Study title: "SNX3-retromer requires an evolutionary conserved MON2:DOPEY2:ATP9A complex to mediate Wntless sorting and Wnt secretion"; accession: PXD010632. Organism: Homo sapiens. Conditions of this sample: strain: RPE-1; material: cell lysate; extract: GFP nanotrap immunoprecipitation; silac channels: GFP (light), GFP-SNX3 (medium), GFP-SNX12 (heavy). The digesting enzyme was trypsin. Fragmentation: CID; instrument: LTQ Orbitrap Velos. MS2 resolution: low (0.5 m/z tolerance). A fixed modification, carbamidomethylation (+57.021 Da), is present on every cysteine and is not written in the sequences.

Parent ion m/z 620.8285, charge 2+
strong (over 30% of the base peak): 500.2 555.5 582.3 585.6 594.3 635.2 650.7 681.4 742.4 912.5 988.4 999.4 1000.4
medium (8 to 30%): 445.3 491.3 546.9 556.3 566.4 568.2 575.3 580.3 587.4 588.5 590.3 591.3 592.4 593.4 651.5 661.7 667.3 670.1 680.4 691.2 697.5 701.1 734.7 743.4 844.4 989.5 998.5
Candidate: LQSGICHLFR[Label:13C(6)15N(4)]
Posterior probability: 99%
Error: +0.2 ppm
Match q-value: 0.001
Taxon: Homo sapiens
Neutral mass: 1239.642 Da
Order not shown by the fragments: L1-Q2, G4-I5, L8-R10
Interpreted peaks:
- y3, 445.3
- y4, 582.3
- y5, 742.4
- y7, 912.5
- y8, 999.4
- y8²⁺, 500.2
- y5 isotope, 743.4
- y8 isotope, 1000.4